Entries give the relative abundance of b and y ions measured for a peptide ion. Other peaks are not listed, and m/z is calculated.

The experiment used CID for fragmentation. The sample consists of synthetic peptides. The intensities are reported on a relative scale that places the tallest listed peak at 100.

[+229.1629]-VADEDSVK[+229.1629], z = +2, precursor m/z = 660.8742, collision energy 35
329.239 14 b1
376.276 26 y1
400.276 10 b2
475.344 13 y2
515.303 69 b3
562.376 100 y3
644.345 16 b4
677.403 15 y4
759.372 90 b5
806.446 61 y5
846.404 8 b6
921.473 13 y6
945.473 13 b7
992.510 34 y7

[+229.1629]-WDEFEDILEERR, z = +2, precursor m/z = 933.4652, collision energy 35
331.220 6 y2
408.240 1 y6++
416.250 5 b1
460.263 8 y3
530.275 2 y8++
531.276 46 b2
589.305 2 y4
603.809 1 y9++
660.319 16 b3
668.331 7 y10++
702.389 2 y5
725.844 2 y11++
807.387 7 b4
815.473 63 y6
846.409 30 b11++
936.430 4 b5
1051.457 100 b6
1059.543 1 y8
1164.541 7 b7
1206.611 7 y9
1277.625 7 b8
1335.654 18 y10
1406.668 15 b9
1450.681 2 y11
1535.710 15 b10
1691.811 24 b11

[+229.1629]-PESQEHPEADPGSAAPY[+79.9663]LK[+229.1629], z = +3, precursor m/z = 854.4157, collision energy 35
366.698 2 y3++
376.276 6 y1
415.225 7 y4++
450.743 1 y5++
456.266 1 b2
469.232 4 b6++
489.360 3 y2
517.759 1 b7++
582.280 8 b8++
606.815 17 y9++
617.799 4 b9++
664.328 2 y10++
671.356 2 b4
675.312 100 b10++
723.839 2 b11++
732.389 3 y3
752.349 7 b12++
764.368 1 y12++
795.865 11 b13++
800.399 10 b5
812.895 7 y13++
829.442 72 y4
831.384 28 b14++
866.902 40 b15++
881.424 1 y14++
900.479 18 y5
937.458 28 b6
971.516 5 y6
1036.944 1 b17++
1053.491 2 y17++
1058.548 3 y7
1093.486 2 b18++
1115.570 5 y8
1118.012 2 y18++
1163.553 2 b8
1212.623 24 y9
1234.590 2 b9
1349.617 18 b10
1732.798 1 b15

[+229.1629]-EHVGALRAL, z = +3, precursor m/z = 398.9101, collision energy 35
248.639 24 b2++
298.174 17 b3++
326.684 19 b4++
350.229 19 y7++
359.240 9 y3
362.203 9 b5++
418.759 1 y8++
472.324 11 y4
496.272 100 b2
496.796 22 b7++
532.314 3 b8++
543.361 18 y5
600.383 95 y6
699.451 5 y7

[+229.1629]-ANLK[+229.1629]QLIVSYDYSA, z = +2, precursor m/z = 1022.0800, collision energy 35
528.334 1 b3
620.413 16 b7++
669.947 32 b8++
705.273 2 y6
713.463 14 b9++
794.995 1 b10++
804.341 1 y7
852.508 100 b11++
885.592 4 b4
934.040 26 b12++
977.556 25 b13++
1126.735 6 b6
1239.819 8 b7
1338.887 7 b8
1425.919 2 b9

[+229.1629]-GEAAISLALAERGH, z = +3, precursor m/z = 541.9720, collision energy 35
156.077 4 y1
185.103 2 y3++
213.098 3 y2
249.625 1 y4++
285.143 3 y5++
341.685 16 y6++
369.199 11 y3
377.204 18 y7++
416.234 1 b2
433.746 5 y8++
477.262 14 y9++
487.271 4 b3
498.242 48 y4
533.804 7 y10++
558.308 30 b4
569.279 88 y5
604.841 1 y12++
669.362 5 y13++
671.393 38 b5
682.363 63 y6
706.409 29 b12++
734.920 100 b13++
753.400 48 y7
758.425 29 b6
866.484 5 y8
871.509 9 b7
942.546 19 b8
953.516 6 y9

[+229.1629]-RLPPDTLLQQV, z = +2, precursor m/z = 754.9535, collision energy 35
246.145 2 y2
374.203 3 y3
386.271 10 b1
404.748 21 b5++
455.271 2 b6++
487.287 3 y4
499.355 10 b2
511.813 6 b7++
568.355 17 b8++
596.408 2 b3
632.385 54 b9++
693.461 1 b4
696.414 100 b10++
701.419 12 y6
808.488 80 b5
909.536 4 b6
913.499 2 y8
1010.552 19 y9
1022.620 9 b7
1123.636 4 y10
1135.704 20 b8
1263.762 15 b9

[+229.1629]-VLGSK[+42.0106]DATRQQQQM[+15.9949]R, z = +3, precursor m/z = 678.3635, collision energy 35
322.154 3 y2
329.239 18 b1
378.744 2 b5++
417.698 1 y6++
436.258 7 b6++
442.323 12 b2
450.213 4 y3
471.777 1 b7++
495.749 4 y7++
499.344 6 b3
522.300 3 b8++
546.272 2 y8++
578.271 5 y4
581.791 100 y9++
586.376 12 b4
600.351 21 b9++
639.304 8 y10++
664.380 32 b10++
706.330 7 y5
724.357 2 y11++
728.409 12 b11++
756.482 8 b5
767.873 2 y12++
796.384 10 y13++
834.389 5 y6
852.926 5 y14++
856.468 20 b13++
871.509 91 b6
929.986 17 b14++
942.546 5 b7
1043.593 2 b8
1199.695 1 b9

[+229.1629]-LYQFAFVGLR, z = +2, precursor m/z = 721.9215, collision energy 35
343.254 37 b1
345.224 6 y3
444.293 7 y4
506.318 25 b2
550.798 1 y9++
591.361 13 y5
634.376 37 b3
662.398 22 y6
781.445 29 b4
809.467 36 y7
852.482 56 b5
937.525 40 y8
999.550 54 b6
1098.619 34 b7
1100.589 100 y9
1155.640 29 b8
1268.724 16 b9

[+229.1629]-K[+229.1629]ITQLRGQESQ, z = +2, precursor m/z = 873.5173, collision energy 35
473.241 1 y8++
521.855 7 b5++
548.231 2 y5
580.307 1 y10++
587.428 32 b1
599.905 24 b6++
628.416 8 b7++
692.445 20 b8++
700.512 16 b2
704.332 8 y6
756.967 100 b9++
800.483 85 b10++
801.560 19 b3
817.416 12 y7
929.618 16 b4
945.475 6 y8
1042.703 10 b5
1046.522 19 y9
1159.607 27 y10
1198.804 3 b6
1255.825 1 b7
1599.958 1 b10

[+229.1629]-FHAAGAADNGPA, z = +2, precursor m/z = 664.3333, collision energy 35
187.108 2 y2
244.129 4 y3
358.172 4 y4
392.719 10 b6++
428.237 6 b7++
473.199 3 y5
476.218 3 y11++
485.751 35 b8++
514.298 2 b2
542.772 33 b9++
544.236 8 y6
571.283 100 b10++
585.335 26 b3
615.273 10 y7
619.809 29 b11++
672.295 2 y8
713.393 4 b5
743.332 9 y9
784.430 15 b6
855.467 16 b7
970.494 23 b8
1084.537 2 b9
1141.559 18 b10